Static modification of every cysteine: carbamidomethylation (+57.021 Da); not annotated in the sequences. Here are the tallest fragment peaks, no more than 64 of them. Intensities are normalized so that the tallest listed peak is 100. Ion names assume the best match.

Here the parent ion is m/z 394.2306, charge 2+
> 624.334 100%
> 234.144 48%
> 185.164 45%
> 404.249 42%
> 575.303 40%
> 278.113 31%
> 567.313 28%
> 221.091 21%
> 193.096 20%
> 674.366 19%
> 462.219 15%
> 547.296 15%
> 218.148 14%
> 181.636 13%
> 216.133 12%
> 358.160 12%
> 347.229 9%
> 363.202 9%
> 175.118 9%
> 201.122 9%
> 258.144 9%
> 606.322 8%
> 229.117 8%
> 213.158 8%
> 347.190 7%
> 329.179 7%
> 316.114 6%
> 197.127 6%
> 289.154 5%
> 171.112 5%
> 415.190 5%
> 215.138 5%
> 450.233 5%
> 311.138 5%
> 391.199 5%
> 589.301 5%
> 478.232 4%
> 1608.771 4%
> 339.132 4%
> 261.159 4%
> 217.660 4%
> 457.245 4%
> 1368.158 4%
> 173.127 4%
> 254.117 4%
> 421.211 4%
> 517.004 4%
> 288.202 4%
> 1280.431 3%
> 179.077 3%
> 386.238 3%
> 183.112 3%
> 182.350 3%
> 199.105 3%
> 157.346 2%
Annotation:
mz,ion
185.164,a2
201.122,y2-17
213.158,b2
218.148,y2
316.114,int DEA
329.179,y3-18
347.190,y3
358.160,int IDE
462.219,y4
575.303,y5
674.366,y6
Possible identities: {"LVIDEAK": "near certain"}
PTMs: none; Source protein: Cys-Gly metallodipeptidase DUG1 (DUG1, P43616); Position in protein: 121-127; Neutral mass: 786.447 Da
Likely co-fragmented peptide: YGYGLSK [z=2] - b2 221.091, y2 234.144, y3 347.229, y4 404.249, y5 567.313, y6 624.334

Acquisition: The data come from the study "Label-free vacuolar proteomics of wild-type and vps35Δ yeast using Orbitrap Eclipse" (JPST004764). Sample from Saccharomyces cerevisiae. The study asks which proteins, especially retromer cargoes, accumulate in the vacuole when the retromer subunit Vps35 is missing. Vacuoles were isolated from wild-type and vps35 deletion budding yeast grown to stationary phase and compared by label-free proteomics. Vacuole isolation from stationary-phase cells; digestion with the Preomics iST kit; label-free DDA on an Orbitrap Eclipse with FAIMS (-45/-65 V); Proteome Discoverer search against UniProt yeast, 1% FDR. Protein cleavage by trypsin. Fragmentation: HCD; instrument: Orbitrap Eclipse.